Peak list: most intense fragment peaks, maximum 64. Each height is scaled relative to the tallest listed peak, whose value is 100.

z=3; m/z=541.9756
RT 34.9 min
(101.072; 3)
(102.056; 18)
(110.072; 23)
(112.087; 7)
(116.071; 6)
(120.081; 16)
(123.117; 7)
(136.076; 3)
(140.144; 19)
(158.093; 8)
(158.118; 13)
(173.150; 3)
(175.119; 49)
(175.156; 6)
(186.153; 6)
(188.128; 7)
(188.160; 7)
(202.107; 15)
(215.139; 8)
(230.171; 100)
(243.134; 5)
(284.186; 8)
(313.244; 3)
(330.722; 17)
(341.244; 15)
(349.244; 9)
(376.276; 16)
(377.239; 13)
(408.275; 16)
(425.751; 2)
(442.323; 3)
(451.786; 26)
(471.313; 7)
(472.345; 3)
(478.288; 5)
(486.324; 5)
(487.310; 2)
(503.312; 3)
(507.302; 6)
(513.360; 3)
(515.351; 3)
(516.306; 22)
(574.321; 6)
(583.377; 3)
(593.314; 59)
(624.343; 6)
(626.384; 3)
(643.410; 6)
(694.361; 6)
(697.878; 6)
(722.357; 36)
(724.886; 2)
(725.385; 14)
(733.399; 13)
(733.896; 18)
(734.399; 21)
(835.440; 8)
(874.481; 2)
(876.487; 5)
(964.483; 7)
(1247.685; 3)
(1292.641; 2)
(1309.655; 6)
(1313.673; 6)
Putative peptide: (+229.16)-FTDELEQK(+229.16)R (confidence 99%)
Calculated mass: 1622.9034 Da
Matched intensity: 57%
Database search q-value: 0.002
Taxon: Mus musculus
Observed mass: 1622.905 Da
Stretches of unproven order: Q7-K8
Labelled peaks: 230.171 = intact tag; 593.314 = b3; 175.119 = y1; 722.357 = b4; 451.786 = y5(2+); 516.306 = y6(2+); 102.056 = E immonium; 330.722 = y3(2+); 120.081 = F immonium; 377.239 = b1; 349.244 = a1; 835.440 = b5; 158.093 = y1-17; 964.483 = b6; 112.087 = R-17 immonium; 694.361 = a4; 507.302 = y6-18(2+); 624.343 = y8(2+); 643.410 = y3-17; 478.288 = b2; 515.351 = y2-17; 101.072 = Q immonium; 1247.685 = y8

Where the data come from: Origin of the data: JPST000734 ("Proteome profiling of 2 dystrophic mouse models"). Taxon: Mus musculus. Sample details: strain: C57BL/6 background; material: tibialis anterior muscle; health: mixed: healthy and Duchenne muscular dystrophy models; time: 16 weeks of age; multiplexed genotypes: wild type, mdx, mdx52 (3 mice each); fraction: IEF fraction 61. Digestion was done with trypsin. Which instrument and fragmentation? Q Exactive and HCD.